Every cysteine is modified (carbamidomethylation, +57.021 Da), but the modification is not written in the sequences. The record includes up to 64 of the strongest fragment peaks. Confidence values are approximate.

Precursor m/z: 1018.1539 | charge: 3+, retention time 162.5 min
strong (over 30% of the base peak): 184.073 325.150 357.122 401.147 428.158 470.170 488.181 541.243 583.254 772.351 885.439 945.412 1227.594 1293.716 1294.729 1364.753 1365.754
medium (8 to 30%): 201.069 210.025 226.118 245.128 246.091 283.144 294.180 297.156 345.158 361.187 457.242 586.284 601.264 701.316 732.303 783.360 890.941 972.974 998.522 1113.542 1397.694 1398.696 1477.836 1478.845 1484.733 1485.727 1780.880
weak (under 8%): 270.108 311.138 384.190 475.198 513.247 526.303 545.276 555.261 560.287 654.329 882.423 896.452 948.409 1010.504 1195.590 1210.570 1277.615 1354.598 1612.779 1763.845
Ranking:
#1 QSAMSIMNVFYPAGASGLNDLIADEYFK, 90%
Elemental formula: C137H206N32O43S2
Share of listed intensity explained: 45%
Precursor neutral mass: 3051.440 Da
Order taken from the database: Q1-Y11, P12-A13, G14-A15, G17-L18, F27-K28
Annotated peaks: internal PAG at 226.118, b3-17 at 270.108, y2 at 294.180, internal PAGA at 297.156, internal MNV at 345.158, internal NVF at 361.187, internal PAGAS at 384.190, b4-17 at 401.147, y3 at 457.242, b5-17 at 488.181, y4 at 586.284, b6-17 at 601.264, y5 at 701.316, b7-17 at 732.303, y6 at 772.351, y17-17^2 at 882.423, y7 at 885.439, y17^2 at 890.941, b9-17 at 945.412, y8 at 998.522, y9 at 1113.542, y10-17 at 1210.570, y10 at 1227.594, y12 at 1397.694, y12 13C at 1398.696, y13 at 1484.733, y13 13C at 1485.727, y15 at 1612.779, y17-17 at 1763.845, y17 at 1780.880

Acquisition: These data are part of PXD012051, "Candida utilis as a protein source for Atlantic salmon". Organism of origin: Salmo salar. Proteolysis was carried out with trypsin. The spectra were recorded on Q Exactive.